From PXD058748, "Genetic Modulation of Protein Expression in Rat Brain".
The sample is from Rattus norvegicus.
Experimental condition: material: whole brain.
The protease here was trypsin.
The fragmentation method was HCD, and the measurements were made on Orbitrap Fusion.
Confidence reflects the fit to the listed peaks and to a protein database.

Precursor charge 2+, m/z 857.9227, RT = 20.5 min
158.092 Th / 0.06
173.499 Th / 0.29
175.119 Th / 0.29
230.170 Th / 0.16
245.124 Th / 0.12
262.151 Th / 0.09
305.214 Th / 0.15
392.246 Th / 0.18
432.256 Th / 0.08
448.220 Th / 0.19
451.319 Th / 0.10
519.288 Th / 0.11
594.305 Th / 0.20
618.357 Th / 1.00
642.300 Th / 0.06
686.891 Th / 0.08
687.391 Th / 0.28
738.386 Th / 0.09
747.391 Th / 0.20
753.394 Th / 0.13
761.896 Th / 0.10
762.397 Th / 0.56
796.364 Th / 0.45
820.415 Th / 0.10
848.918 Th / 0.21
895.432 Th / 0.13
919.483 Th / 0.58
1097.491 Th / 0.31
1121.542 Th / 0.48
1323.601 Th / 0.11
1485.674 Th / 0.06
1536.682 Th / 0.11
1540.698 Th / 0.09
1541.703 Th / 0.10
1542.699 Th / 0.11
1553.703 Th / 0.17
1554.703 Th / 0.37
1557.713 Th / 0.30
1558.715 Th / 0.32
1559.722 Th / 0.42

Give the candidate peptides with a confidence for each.
(+304.21)-SSDSDVSDVSAVSR
How sure: confident

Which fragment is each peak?
175.119 -> y1; 262.151 -> y2; 432.256 -> y4; 519.288 -> y5; 618.357 -> y6; 820.415 -> y8; 919.483 -> y9; 1121.542 -> y11; 1323.601 -> y13; 392.246 -> b1; 594.305 -> b3; 796.364 -> b5; 895.432 -> b6; 1097.491 -> b8; 158.092 -> y1-NH3; 245.124 -> y2-NH3; 848.918 -> parent-H2O++; 305.214 -> tag ion

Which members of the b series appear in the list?
b1, b3, b5, b6 and b8.

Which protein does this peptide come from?
Regulating synaptic membrane exocytosis protein 2 (Rims2, Q9JIS1), residues 1197 to 1210.